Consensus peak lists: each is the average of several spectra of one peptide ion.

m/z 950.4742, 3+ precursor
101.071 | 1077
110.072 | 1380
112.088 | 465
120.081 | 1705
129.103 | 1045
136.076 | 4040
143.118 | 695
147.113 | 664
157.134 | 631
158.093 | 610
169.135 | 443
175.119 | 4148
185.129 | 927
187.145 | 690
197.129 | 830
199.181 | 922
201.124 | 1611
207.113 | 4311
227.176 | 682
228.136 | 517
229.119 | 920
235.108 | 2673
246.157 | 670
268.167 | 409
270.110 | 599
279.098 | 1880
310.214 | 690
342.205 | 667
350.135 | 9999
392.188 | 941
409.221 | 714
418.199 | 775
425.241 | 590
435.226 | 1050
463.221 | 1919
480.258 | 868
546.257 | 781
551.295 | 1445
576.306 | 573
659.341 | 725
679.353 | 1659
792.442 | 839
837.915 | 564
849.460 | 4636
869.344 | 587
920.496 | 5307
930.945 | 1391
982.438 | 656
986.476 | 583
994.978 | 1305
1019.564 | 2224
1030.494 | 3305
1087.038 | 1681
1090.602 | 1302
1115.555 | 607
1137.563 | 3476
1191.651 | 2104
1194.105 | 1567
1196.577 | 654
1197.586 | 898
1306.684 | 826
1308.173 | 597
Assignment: AYDLLTLAQGEFQADTAVAGLQAAYAR plus a sodium ion in place of a proton (+21.982 Da), site not determined [99%]
From protein: 2,3-bisphosphoglycerate-independent phosphoglycerate mutase (gpmI, P37689)
Organism: Escherichia coli
Fragment annotation: 101.071 (immonium Q); 112.088 (immonium R-NH3); 120.081 (immonium F); 136.076 (immonium Y); 157.134 (LA-CO internal); 158.093 (y1-NH3); 175.119 (y1); 185.129 (LA internal); 199.181 (LL-CO internal); 201.124 (DL-CO internal); 207.113 (a2); 227.176 (LL internal); 228.136 (VAG internal); 229.119 (DL internal); 235.108 (b2); 246.157 (y2); 279.098 (YD internal); 342.205 (DLL internal); 350.135 (b3); 392.188 (YDL internal); 409.221 (y3); 435.226 (a4); 463.221 (b4); 480.258 (y4); 551.295 (y5); 576.306 (b5); 659.341 (b6-H2O); 679.353 (y6); 792.442 (y7); 849.460 (y8); 920.496 (y9); 930.945 (y18++); 994.978 (y19++); 1019.564 (y10); 1030.494 (y20++); 1087.038 (y21++); 1090.602 (y11); 1137.563 (y22++); 1191.651 (y12); 1194.105 (y23++); 1197.586 (b11); 1306.684 (y13); 1308.173 (y25++)

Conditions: Source species: Escherichia coli. Acquired with HCD fragmentation.